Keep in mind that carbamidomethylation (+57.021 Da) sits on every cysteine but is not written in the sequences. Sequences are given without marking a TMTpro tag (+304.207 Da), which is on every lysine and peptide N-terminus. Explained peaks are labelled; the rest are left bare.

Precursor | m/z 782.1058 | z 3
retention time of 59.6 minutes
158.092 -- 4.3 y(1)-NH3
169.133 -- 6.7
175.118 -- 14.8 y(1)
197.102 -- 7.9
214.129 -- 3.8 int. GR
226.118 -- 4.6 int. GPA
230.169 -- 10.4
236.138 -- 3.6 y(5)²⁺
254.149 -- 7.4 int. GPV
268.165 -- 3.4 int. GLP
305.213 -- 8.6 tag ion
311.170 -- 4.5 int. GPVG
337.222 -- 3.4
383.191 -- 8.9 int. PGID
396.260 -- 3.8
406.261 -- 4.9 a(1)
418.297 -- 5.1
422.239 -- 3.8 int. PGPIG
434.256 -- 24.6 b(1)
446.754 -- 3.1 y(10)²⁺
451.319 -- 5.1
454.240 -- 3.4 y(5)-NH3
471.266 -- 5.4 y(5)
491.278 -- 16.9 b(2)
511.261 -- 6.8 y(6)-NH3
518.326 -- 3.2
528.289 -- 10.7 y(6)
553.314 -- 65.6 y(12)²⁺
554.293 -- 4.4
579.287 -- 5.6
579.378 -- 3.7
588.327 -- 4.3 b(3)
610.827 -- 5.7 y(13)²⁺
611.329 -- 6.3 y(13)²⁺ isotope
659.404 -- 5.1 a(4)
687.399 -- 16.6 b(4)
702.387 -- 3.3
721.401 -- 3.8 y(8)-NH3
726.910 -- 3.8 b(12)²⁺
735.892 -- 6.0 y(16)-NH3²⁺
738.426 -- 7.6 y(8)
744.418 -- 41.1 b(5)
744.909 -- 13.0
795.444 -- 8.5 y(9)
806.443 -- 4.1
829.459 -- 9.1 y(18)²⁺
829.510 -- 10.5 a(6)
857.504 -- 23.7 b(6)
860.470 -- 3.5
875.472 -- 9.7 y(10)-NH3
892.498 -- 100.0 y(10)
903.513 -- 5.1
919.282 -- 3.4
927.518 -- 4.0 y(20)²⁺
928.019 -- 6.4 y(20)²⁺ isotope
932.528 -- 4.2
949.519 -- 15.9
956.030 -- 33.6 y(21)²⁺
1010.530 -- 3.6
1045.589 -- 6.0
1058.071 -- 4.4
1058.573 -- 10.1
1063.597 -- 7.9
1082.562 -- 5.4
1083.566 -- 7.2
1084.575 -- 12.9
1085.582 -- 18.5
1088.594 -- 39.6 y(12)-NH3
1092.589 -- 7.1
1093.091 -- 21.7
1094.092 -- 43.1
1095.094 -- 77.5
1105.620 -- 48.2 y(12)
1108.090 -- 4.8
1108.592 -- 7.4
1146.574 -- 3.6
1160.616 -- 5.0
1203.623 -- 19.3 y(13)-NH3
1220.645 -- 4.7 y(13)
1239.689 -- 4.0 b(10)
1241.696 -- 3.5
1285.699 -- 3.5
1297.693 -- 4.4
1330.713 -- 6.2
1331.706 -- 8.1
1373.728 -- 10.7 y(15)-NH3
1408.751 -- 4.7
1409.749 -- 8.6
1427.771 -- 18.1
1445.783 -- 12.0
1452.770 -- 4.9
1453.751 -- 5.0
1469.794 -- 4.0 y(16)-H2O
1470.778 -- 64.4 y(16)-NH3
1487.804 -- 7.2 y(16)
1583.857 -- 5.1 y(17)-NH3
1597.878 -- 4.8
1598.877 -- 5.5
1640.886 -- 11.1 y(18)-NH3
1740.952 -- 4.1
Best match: EGPVGLPGIDGRPGPIGPAGAR (confidence 99%)
PTMs: only the fixed ones
Share of listed intensity explained: 62%
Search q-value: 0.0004
Organism: Homo sapiens
Measured neutral mass: 2343.296 Da
Order not fixed by the main ion series: P7-I9, G11-R12, P15-I16, P18-A21

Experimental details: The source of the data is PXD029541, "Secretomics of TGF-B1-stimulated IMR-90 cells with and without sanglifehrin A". The sample was sourced from Homo sapiens. Protein digestion was performed with trypsin.